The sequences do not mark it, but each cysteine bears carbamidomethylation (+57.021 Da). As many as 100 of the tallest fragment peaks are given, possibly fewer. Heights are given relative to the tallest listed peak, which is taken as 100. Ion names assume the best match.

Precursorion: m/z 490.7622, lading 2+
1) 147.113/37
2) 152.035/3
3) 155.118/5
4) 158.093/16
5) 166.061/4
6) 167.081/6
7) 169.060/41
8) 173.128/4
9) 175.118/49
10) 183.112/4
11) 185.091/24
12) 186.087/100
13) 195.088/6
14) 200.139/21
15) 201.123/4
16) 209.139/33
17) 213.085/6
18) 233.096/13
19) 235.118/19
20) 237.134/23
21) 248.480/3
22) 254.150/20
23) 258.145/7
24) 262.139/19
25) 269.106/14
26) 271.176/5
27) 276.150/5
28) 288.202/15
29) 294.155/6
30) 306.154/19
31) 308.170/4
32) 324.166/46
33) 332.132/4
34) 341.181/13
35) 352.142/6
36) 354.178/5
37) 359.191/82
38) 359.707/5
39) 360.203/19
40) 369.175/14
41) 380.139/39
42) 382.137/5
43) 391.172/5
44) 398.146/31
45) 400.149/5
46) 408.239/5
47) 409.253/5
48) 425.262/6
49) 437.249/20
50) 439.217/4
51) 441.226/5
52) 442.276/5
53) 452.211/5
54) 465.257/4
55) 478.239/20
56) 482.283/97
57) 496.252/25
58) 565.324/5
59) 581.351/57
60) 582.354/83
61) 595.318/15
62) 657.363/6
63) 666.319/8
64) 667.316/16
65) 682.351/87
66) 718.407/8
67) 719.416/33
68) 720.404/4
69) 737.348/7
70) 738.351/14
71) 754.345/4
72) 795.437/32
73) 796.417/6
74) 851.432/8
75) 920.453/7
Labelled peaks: y1 = 147.113, y2 = 262.139, y3 = 359.191, y4 = 496.252, y5 = 595.318, y6 = 682.351, y7 = 795.437, b2 = 186.087, y3-H2O = 341.181, y4-H2O = 478.239, b2-NH3 = 169.060, b4-NH3 = 369.175, a2 = 158.093, a3 = 271.176, int SVH-H2O = 306.154, int SVH = 324.166, int ISVH = 437.249
Peptide matches: {"ANISVHPDK": 0.99}
Mods: none; Precursor error: +1.2 ppm; Matched intensity: 42%; Cleavages seen: 7 of 8; Protein match: General transcription factor 3C polypeptide 5 (GTF3C5, Q9Y5Q8); Position in protein: 271-279; Species: Homo sapiens

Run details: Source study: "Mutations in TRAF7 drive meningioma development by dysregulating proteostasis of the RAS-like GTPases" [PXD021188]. This sample is of Homo sapiens origin. Tryptic digests of meningeal cells; about 3 µg peptides on an Ultimate 3000 RSLCnano with in-house C18 column and 140 min gradient, coupled to a Q Exactive HF; data-dependent top-16 acquisition, positive mode, HCD. Recorded for this sample: material: primary meningeal cells; extract: tryptic digest, total proteome. Digestion protease: trypsin. Spectra were acquired on Q Exactive HF.